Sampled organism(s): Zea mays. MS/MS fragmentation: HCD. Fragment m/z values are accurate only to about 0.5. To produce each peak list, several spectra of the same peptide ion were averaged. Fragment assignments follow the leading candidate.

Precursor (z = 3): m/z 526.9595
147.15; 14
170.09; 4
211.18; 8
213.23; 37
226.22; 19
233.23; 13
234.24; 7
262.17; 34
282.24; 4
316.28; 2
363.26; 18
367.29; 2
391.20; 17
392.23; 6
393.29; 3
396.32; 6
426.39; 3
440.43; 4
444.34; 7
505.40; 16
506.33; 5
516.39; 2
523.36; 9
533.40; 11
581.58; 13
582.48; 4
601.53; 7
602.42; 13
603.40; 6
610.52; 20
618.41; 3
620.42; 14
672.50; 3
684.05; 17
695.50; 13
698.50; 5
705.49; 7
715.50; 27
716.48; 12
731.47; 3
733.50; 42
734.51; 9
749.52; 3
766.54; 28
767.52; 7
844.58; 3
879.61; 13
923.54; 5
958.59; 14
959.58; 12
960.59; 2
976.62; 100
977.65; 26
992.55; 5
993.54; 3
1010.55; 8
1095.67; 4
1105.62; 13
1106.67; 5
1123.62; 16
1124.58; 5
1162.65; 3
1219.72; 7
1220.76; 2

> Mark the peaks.
| m/z | ion |
|---|---|
| 147.15 | y1+ |
| 213.23 | b2+ |
| 226.22 | y2-H2O+ |
| 426.39 | y4-H2O+ |
| 440.43 | y8++ |
| 444.34 | y4+ |
| 581.58 | y5+ or y11++ |
| 601.53 | y12-H2O++ |
| 610.52 | y12++ |
| 684.05 | y13++ |
| 695.50 | y6+ |
| 731.47 | y14-H2O++ |
| 749.52 | y7-NH3+ |
| 766.54 | y7+ |
| 767.52 | y7+ iso1 |
| 879.61 | y8+ |
| 958.59 | y9-H2O+ |
| 976.62 | y9+ |
| 977.65 | y9+ iso1 |
| 1105.62 | y10+ |
| 1106.67 | y10+ iso1 |
| 1162.65 | y11+ |
| 1219.72 | y12+ |
| 1220.76 | y12+ iso1 |

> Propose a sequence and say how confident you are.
{"VLFGGEPLANHSIPK": "99%"}

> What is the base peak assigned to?
The signal at m/z 976.62 is annotated y9+: the last 9 residues (PLANHSIPK), charge 1+.

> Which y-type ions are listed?
y1, y4, y6, y7, y8, y9, y10, y11, y12 and y13.

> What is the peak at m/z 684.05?
That's y13++ at m/z 684.05, in other words the last 13 residues (FGGEPLANHSIPK), charge 2+.